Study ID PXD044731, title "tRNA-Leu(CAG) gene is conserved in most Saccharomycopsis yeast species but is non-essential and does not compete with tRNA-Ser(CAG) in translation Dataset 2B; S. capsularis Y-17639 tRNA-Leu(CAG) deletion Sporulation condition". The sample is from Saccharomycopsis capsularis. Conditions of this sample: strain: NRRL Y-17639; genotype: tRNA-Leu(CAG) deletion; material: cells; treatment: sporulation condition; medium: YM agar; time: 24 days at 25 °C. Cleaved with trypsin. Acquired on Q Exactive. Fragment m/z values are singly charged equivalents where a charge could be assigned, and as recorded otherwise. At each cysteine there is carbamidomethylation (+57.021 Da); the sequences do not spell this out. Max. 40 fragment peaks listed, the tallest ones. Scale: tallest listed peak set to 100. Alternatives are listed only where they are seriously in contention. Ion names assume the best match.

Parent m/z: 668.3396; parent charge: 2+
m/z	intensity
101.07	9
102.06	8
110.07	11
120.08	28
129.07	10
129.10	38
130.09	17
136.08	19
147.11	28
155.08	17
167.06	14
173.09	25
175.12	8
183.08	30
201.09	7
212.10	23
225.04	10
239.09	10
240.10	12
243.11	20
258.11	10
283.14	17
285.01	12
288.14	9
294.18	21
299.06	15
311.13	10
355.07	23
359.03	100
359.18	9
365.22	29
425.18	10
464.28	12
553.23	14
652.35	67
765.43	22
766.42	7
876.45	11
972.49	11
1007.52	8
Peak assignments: y6 652.35, y1-H2O 129.10, b2-H2O 183.08, y3 365.22, imm(F) 120.08, y1 147.11, a2 173.09, y7 765.43, y2 294.18, int NQ 243.11, y1-NH3 130.09, b6-H2O 553.23, y4 464.28, b3-H2O 240.10, y8-NH3 876.45, b4-H2O 311.13, int AG 129.07, b3 258.11, b5-H2O 425.18, int GMVA 359.18, int GMV 288.14, imm(Q) 101.07, a1 102.06, b2 201.09
Candidates, best first:
  EAGANQIGMVAFK - firm
Monoisotopic mass: 1334.6653 Da; Precursor mass error: -0.5 ppm; Matched intensity: 60%; Bond coverage: 8 of 12; Precursor neutral mass: 1334.665 Da; Order taken from the database: E1-A2, A4-Q6, G8-M9